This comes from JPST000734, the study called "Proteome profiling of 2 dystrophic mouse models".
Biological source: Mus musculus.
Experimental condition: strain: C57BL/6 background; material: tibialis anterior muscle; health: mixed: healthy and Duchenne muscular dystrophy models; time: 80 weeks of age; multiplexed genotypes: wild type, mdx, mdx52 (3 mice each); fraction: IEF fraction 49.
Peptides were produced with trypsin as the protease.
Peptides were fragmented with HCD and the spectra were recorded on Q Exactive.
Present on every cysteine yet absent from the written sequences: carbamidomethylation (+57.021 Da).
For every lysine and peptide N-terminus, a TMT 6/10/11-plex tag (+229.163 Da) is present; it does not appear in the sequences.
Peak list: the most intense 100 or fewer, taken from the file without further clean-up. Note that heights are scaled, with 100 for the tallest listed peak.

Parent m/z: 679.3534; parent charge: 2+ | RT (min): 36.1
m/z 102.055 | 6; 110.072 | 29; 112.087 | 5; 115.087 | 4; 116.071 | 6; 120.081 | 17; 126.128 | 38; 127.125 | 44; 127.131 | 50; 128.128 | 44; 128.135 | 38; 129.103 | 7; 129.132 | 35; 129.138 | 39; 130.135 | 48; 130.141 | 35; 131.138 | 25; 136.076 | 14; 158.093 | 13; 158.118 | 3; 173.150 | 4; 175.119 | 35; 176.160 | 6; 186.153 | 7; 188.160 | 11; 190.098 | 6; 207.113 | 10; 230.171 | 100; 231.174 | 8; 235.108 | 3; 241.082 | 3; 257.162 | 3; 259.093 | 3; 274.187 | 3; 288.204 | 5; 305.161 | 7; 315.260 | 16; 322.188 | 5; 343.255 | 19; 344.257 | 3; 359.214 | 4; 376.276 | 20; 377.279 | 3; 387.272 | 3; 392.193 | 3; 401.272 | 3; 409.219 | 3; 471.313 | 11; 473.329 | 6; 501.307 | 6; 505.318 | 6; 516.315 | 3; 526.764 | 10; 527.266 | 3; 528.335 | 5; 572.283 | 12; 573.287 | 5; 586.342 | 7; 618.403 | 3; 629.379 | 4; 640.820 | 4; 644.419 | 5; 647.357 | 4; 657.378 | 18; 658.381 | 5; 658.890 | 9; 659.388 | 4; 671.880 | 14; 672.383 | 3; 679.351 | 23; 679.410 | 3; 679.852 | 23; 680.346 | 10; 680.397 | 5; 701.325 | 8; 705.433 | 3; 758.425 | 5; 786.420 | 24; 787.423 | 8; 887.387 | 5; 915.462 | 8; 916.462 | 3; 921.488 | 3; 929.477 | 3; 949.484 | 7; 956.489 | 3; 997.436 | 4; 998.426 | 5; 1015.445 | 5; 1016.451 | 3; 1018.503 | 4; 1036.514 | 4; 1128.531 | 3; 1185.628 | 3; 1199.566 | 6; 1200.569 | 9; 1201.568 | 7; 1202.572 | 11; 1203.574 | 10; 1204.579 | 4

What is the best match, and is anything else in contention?
1) IQGEEYSFR (confidence 0.99)

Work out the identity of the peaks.
102.055 is Imm-E | 112.087 is Imm-R-17 | 120.081 is Imm-F | 126.128 is reporter | 127.125 is reporter | 127.131 is reporter | 128.128 is reporter | 128.135 is reporter | 129.132 is reporter | 129.138 is reporter | 130.135 is reporter | 130.141 is reporter | 131.138 is reporter | 136.076 is Imm-Y | 158.093 is y1-17 | 175.119 is y1 | 230.171 is whole tag | 231.174 is whole tag iso1 | 305.161 is y2-17 | 315.260 is a1 | 322.188 is y2 | 343.255 is b1 | 344.257 is b1 iso1 | 392.193 is y3-17 | 409.219 is y3 | 471.313 is b2 | 528.335 is b3 | 572.283 is y4 | 573.287 is y4 iso1 | 629.379 is a4 | 657.378 is b4 | 658.381 is b4 iso1 | 659.388 is b4 iso2 | 679.351 is prec^2+ | 679.852 is prec^2+ iso1 | 701.325 is y5 | 758.425 is a5 | 786.420 is b5 | 787.423 is b5 iso1 | 887.387 is y7 | 921.488 is a6 | 949.484 is b6 | 997.436 is y8-18 | 998.426 is y8-17 | 1015.445 is y8 | 1016.451 is y8 iso1 | 1018.503 is b7-18 | 1036.514 is b7

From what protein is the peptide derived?
Titin (Ttn, A2ASS6), residues 23901 to 23909.

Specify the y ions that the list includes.
y1, y2, y3, y4, y5, y7 and y8.

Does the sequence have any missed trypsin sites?
No site was missed.

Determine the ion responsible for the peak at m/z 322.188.
The peak at m/z 322.188 belongs to y2, i.e. the last 2 residues (FR), charge 1+.